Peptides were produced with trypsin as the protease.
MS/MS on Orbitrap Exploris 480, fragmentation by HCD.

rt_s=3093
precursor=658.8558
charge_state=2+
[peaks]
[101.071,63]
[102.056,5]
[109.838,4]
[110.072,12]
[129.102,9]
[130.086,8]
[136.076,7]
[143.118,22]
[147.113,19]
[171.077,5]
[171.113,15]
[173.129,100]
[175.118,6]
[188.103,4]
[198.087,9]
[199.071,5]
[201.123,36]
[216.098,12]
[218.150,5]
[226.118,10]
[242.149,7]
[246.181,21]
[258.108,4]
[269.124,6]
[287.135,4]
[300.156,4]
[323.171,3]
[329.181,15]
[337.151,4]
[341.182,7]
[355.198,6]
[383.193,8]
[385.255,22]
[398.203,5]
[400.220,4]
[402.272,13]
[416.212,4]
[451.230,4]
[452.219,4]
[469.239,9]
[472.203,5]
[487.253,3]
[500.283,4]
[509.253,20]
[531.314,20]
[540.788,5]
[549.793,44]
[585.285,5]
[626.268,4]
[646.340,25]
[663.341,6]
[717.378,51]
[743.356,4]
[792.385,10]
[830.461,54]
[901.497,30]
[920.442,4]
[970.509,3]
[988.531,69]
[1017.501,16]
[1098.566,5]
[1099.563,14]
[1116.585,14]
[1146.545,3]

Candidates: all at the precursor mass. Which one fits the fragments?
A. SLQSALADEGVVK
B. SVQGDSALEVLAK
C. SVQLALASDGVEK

Answer: A
Tally of matched b and y ions: 14 for A, 3 for B and 1 for C.

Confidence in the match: high, 99%
Fragment assignments: 101.071 (imm(Q)) | 102.056 (imm(E)) | 129.102 (y(1)-H2O) | 130.086 (y(1)-NH3) | 147.113 (y(1)) | 173.129 (a(2)) | 188.103 (int(QS-CO)) | 198.087 (int(QS-H2O)) | 201.123 (b(2)) | 216.098 (int(QS)) | 242.149 (int(LQ)) | 246.181 (y(2)) | 269.124 (int(QSA-H2O)) | 287.135 (int(QSA)) | 329.181 (b(3)) | 398.203 (b(4)-H2O) | 400.220 (int(LQSA)) | 402.272 (y(4)) | 416.212 (b(4)) | 469.239 (b(5)-H2O) | 487.253 (b(5)) | 531.314 (y(5)) | 549.793 (y(11)-H2O++) | 646.340 (y(6)) | 717.378 (y(7)) | 830.461 (y(8)) | 901.497 (y(9)) | 988.531 (y(10)) | 1099.563 (y(11)-NH3) | 1116.585 (y(11))
Another precursor seems to contribute: GIEPQEYDPLR, 2+, precursor 658.83. Ions: 171.113 (b(2)) | 175.118 (y(1)) | 300.156 (b(3)) | 385.255 (y(3)) | 500.283 (y(4)) | 663.341 (y(5)) | 792.385 (y(6)) | 920.442 (y(7)) | 1017.501 (y(8)) | 1146.545 (y(9))